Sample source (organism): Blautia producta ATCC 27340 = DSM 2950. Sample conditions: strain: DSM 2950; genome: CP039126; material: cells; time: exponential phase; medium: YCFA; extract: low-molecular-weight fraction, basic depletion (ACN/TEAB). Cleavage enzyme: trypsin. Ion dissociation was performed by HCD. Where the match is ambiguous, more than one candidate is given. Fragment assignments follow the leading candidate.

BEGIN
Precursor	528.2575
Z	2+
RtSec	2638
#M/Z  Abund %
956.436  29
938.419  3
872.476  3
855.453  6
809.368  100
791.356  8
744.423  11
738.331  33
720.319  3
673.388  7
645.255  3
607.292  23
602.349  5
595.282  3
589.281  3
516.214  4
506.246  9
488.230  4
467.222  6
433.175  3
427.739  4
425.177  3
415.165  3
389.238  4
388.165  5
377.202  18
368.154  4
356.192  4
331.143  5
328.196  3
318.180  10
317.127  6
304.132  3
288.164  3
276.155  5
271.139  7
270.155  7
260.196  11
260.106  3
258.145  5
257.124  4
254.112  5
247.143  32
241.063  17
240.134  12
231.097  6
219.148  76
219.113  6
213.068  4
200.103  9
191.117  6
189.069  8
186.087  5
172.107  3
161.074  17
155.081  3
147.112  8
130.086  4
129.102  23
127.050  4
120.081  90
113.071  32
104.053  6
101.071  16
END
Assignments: [(147.112, "y1"), (276.155, "y2"), (377.202, "y3"), (506.246, "y4"), (607.292, "y5"), (738.331, "y6"), (809.368, "y7"), (956.436, "y8"), (247.143, "b2"), (318.180, "b3"), (129.102, "y1-H2O"), (130.086, "y1-NH3"), (258.145, "y2-H2O"), (488.230, "y4-H2O"), (589.281, "y5-H2O"), (720.319, "y6-H2O"), (791.356, "y7-H2O"), (938.419, "y8-H2O"), (219.148, "a2"), (191.117, "int. FA-CO"), (219.113, "int. FA"), (231.097, "int. TE"), (304.132, "int. AMT"), (433.175, "int. AMTE"), (104.053, "imm(M)"), (120.081, "imm(F)")]
Proposed sequence: VFAMTETEK
Estimated confidence: 0.99
Modified residues: none | Elemental formula: C46H74N10O16S | Monoisotopic mass: 1054.5005 Da | Error: -0.0 ppm | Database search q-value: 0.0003 | Source protein: Ubiquinone biosynthesis protein UbiE (GXM18_22975, A0ABX6JHG3) | Observed mass: 1054.500 Da | Stretches of unproven order: none